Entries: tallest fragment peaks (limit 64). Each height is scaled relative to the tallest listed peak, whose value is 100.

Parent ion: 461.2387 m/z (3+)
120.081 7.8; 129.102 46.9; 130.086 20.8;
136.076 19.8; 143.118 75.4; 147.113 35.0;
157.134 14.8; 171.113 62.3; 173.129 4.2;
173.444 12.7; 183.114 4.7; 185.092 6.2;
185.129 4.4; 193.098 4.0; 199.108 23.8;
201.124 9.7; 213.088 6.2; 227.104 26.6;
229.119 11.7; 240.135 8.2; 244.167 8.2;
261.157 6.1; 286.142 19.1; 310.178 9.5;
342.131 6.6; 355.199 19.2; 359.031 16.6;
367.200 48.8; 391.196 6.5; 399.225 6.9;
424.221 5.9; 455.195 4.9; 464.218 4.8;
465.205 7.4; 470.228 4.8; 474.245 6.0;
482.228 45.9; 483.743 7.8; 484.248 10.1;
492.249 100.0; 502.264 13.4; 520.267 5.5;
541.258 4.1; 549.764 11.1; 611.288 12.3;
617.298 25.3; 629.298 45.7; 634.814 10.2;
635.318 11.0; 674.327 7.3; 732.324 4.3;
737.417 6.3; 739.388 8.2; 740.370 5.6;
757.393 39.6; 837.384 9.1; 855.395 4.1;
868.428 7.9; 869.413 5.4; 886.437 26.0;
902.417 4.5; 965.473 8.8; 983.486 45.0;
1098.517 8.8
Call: LGLDPEKFN(deam)GYK
Match probability: 99%
Could also be: none found
Modified residues: deamidation on N9
Precursor mass error: +1.3 ppm
Matched intensity: 81%
Order not shown by the fragments: none
Marked peaks:
Imm-F 120.081
y1-H2O+ 129.102
y1-NH3+ 130.086
Imm-Y 136.076
a2+ 143.118
y1+ 147.113
b2+ 171.113
DP-CO internal 185.092
PE-CO internal 199.108
LD-CO internal 201.124
DP internal 213.088
PE internal 227.104
LD internal 229.119
GLD internal 286.142
y2+ 310.178
DPE internal 342.131
PEK internal 355.199
y3+ 367.200
b4+ 399.225
y4-H2O+ 464.218
y4-NH3+ 465.205
DPEK internal 470.228
y4+ 482.228
y8++ 492.249
y9++ 549.764
PEKFN(deam) internal 617.298
y5+ 629.298
y11++ 634.814
y11++ isotope 635.318
y6-NH3+ 740.370
y6+ 757.393
y7-H2O+ 868.428
y7-NH3+ 869.413
y7+ 886.437
y8-H2O+ 965.473
y8+ 983.486
y9+ 1098.517

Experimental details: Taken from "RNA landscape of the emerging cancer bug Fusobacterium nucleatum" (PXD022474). The origin of the sample is Fusobacterium nucleatum subsp. nucleatum ATCC 23726. Recorded for this sample: strain: ATCC 23726. The digest was prepared with trypsin. Tandem mass spectra were obtained on Orbitrap Fusion by means of HCD fragmentation.